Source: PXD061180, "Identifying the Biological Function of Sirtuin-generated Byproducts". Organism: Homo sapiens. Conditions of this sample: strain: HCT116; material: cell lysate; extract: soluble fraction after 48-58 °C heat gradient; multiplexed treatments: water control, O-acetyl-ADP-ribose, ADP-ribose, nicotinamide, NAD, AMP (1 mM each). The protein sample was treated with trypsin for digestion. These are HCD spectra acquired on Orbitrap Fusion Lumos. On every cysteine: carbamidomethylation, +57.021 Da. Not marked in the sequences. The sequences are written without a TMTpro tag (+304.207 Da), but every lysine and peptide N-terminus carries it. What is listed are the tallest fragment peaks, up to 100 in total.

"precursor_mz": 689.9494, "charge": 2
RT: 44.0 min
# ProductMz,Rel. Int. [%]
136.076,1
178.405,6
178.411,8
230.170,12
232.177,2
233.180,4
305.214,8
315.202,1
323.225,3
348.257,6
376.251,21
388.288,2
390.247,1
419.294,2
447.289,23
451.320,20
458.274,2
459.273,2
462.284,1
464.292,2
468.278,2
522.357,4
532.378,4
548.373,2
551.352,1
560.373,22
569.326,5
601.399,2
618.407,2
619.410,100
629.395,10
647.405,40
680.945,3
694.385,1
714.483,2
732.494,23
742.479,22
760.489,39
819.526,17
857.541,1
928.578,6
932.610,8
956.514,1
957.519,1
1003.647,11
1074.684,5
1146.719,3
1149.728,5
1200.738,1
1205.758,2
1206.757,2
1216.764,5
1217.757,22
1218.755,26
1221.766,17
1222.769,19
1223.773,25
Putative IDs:
- AALSLPAK: 99%
Modifications: only the fixed ones | Chemical formula: C51[13C]14H113N11[15N]4O16 | Explained intensity: 67% | Bond coverage: 7 of 7 | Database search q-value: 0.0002 | Order not fixed by the main ion series: none
Interpreted peaks: 305.214 = intact tag | 348.257 = a1 | 376.251 = b1 | 419.294 = a2 | 447.289 = b2 | 451.320 = y1 | 522.357 = y2 | 532.378 = a3 | 560.373 = b3 | 601.399 = y3-18 | 619.410 = y3 | 629.395 = b4-18 | 647.405 = b4 | 680.945 = prec-18(2+) | 714.483 = y4-18 | 732.494 = y4 | 742.479 = b5-18 | 760.489 = b5 | 819.526 = y5 | 857.541 = b6 | 928.578 = b7 | 932.610 = y6 | 1003.647 = y7